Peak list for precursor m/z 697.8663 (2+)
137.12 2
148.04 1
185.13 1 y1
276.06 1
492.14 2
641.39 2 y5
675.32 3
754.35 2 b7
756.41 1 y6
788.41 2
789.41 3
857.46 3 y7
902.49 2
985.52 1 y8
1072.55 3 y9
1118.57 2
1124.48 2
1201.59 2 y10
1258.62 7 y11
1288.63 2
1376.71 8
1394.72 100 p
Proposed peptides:
1. K[Label:13C(6)15N(2)]GESQTDIEITR[Label:13C(6)15N(4)], probability 90%
Modified residues: a heavy SILAC label on K1 and a heavy SILAC label on R12
Theoretical neutral mass: 1393.7168 Da
Intensity explained: 80%
Protein's organism: Homo sapiens
Precursor neutral mass: 1393.718 Da

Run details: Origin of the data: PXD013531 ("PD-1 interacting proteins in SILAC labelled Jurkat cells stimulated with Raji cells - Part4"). The sample was obtained from Homo sapiens. Conditions of this sample: strain: Jurkat T cells with heavy-labelled Raji B cells; material: PD-1-OST affinity-purified complexes from cell lysate; extract: Strep-Tactin affinity purification. Enzymatic digestion was performed using trypsin. Measurements were performed with Orbitrap Fusion Lumos as the instrument. Fragment peaks have been charge-reduced to 1+ wherever their charge could be determined.